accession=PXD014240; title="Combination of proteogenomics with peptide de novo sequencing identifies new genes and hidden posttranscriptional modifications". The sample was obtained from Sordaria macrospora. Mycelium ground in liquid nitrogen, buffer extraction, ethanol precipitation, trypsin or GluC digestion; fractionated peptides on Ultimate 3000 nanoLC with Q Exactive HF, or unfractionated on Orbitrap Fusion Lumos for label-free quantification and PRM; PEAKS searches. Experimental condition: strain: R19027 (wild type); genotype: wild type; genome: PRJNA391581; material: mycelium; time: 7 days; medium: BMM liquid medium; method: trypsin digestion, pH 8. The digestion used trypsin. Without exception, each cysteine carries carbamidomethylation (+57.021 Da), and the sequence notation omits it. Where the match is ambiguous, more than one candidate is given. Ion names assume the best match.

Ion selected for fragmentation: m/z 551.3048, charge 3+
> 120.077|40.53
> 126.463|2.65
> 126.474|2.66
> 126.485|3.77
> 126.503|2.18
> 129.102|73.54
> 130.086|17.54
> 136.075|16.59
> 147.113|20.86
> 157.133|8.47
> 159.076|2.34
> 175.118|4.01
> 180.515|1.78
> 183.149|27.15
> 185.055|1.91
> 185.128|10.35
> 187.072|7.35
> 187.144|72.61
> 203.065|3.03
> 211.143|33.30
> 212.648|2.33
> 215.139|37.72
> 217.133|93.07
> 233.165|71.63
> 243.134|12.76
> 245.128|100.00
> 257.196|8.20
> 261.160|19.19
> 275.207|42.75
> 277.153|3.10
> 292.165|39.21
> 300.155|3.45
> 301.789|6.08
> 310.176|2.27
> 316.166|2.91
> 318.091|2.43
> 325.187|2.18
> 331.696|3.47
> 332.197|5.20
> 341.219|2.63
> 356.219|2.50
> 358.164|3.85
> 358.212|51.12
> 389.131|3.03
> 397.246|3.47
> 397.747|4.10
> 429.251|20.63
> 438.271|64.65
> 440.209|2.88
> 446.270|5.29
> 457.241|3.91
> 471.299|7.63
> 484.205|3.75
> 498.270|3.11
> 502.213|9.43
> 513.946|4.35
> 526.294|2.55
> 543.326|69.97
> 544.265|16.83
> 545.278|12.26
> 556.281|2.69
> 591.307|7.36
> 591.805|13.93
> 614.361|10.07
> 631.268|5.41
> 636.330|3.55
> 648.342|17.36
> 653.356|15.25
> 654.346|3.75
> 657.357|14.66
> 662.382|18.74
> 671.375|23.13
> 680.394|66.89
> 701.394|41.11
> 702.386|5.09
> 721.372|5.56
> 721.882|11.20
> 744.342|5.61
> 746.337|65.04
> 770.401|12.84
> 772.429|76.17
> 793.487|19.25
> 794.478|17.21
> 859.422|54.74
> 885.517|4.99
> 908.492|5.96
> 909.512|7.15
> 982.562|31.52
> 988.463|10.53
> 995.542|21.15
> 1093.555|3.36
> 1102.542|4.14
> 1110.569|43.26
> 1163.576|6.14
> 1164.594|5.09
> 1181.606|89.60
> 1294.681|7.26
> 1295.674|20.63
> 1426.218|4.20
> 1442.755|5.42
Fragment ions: y1 (147.113), y2 (275.207), y3 (438.271), y5 (680.394), y6 (793.487), y6²⁺ (397.246), y7 (908.492), y8 (995.542), y8²⁺ (498.270), y9 (1110.569), y10 (1181.606), y10²⁺ (591.307), y11 (1294.681), y12²⁺ (721.372), b2 (211.143), b3 (358.212), b4 (471.299), b6 (657.357), b8 (859.422), y1-H2O (129.102), y1-NH3 (130.086), y2-H2O (257.196), y5-H2O (662.382), y5-H2O²⁺ (331.696), y9-NH3 (1093.555), y10-H2O (1163.576), y10-NH3 (1164.594), a2 (183.149), int(IAD) (300.155), int(DSD) (318.091), int(FIA) (332.197), int(LEI) (356.219), int(ADSD) (389.131), int(PFIA) (429.251), immonium Y (136.075)
Proposed sequence: IPFIADSDLEIYKK (99%)
Calculated mass: 1650.8869 Da
Precursor error: +3.4 ppm
Cleavages seen: 11 of 13
Taxon: Sordaria macrospora
Neutral mass: 1650.893 Da
Residues the ladder does not order: I1-P2, E10-I11
Apparently also in the isolation window: TILGATNPLASAPGTIR (3+, m/z 551.65): y1 (175.118), b2 (215.139), y4 (446.270), y5 (543.326), y6 (614.361), b7 (671.375), y7 (701.394), y8 (772.429), y9 (885.517), y10 (982.562)